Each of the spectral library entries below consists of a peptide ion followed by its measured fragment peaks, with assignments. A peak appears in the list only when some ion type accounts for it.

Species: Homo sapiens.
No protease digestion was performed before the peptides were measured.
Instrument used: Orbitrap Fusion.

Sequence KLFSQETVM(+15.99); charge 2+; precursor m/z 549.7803
84.044	2 = Imm-E-H2O
84.081	11 = Imm-K-NH3
86.096	5 = Imm-L/I
101.070	1 = Imm-Q
102.055	2 = Imm-E
120.081	2 = Imm-F
166.053	51 = y1
201.124	2 = y2-CH4SO
216.099	2 = int(SQ)
242.186	2 = b2
265.122	8 = y2
366.170	3 = y3
371.245	1 = b3-H2O
389.255	5 = b3
476.287	2 = b4
492.212	1 = int(FSQE)
495.213	2 = y4
604.347	4 = b5
710.305	4 = y6
733.390	7 = b6
816.427	5 = b7-H2O
834.436	13 = b7
905.509	3 = a8
915.488	6 = b8-H2O
933.504	57 = b8
1098.550	100 = precursor
Match confidence: high, 99%

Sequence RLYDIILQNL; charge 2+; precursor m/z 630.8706
229.118	9 = y2-NH3
242.150	8 = int(LQ)
246.145	18 = y2
444.272	14 = b7++
487.287	9 = y4
531.253	12 = b4-NH3
548.283	39 = b4
622.354	34 = precursor-NH3++
661.367	61 = b5
746.459	17 = a6
774.451	100 = b6
887.536	59 = b7
1015.593	98 = b8
Match confidence: high, 99%

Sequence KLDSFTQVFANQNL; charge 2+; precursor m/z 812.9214
120.081	3 = Imm-F
246.145	1 = y2
488.247	1 = y4
559.284	1 = y5
591.313	2 = b5
692.361	1 = b6
706.353	4 = y6
803.914	3 = precursor-H2O++
820.421	4 = b7
891.491	1 = a8
919.488	12 = b8
1066.556	6 = b9
1137.595	6 = b10
1251.634	2 = b11
1379.698	4 = b12
1493.731	4 = b13
1624.831	100 = precursor
Match confidence: high, 99%

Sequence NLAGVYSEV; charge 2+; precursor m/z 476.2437
84.044	27 = Imm-E-H2O
86.096	45 = Imm-L/I
87.055	6 = a1
102.055	48 = Imm-E
118.086	100 = y1
136.076	44 = Imm-Y
200.139	76 = a2
211.108	9 = b2-NH3
228.134	69 = b2
229.118	40 = y2-H2O
247.129	9 = y2
282.145	6 = b3-NH3
299.172	24 = b3
334.161	15 = y3
339.167	8 = b4-NH3
356.193	27 = b4
427.266	16 = a5
438.235	15 = b5-NH3
455.262	43 = b5
467.238	6 = precursor-H2O++
479.214	6 = y4-H2O
497.224	32 = y4
601.298	15 = b6-NH3
618.324	32 = b6
687.345	20 = b7-H2O
688.331	27 = b7-NH3
705.354	11 = b7
724.349	32 = y7
816.387	64 = b8-H2O
817.377	45 = b8-NH3
834.397	77 = b8
Match confidence: high, 99%

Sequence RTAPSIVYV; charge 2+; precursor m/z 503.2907
86.096	7 = Imm-L/I
118.086	4 = y1
136.076	40 = Imm-Y
263.139	2 = y2-H2O
281.150	25 = y2
329.194	1 = b3
380.219	2 = y3
485.283	3 = a5
495.268	4 = b5-H2O
513.279	10 = b5
598.368	21 = a6
626.363	34 = b6
697.436	29 = a7
725.431	100 = b7
860.498	5 = a8
888.493	36 = b8
Match confidence: high, 99%

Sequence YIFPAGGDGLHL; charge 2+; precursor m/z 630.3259
110.071	4 = Imm-H
120.080	20 = Imm-F
136.076	7 = Imm-Y
249.160	17 = a2
251.151	2 = y2-H2O
269.161	5 = y2
277.155	12 = b2
424.223	5 = b3
439.268	2 = y4
611.316	2 = y6
668.335	3 = y7
739.372	6 = y8
836.426	50 = y9
983.494	41 = y10
1259.644	100 = precursor
Match confidence: high, 99%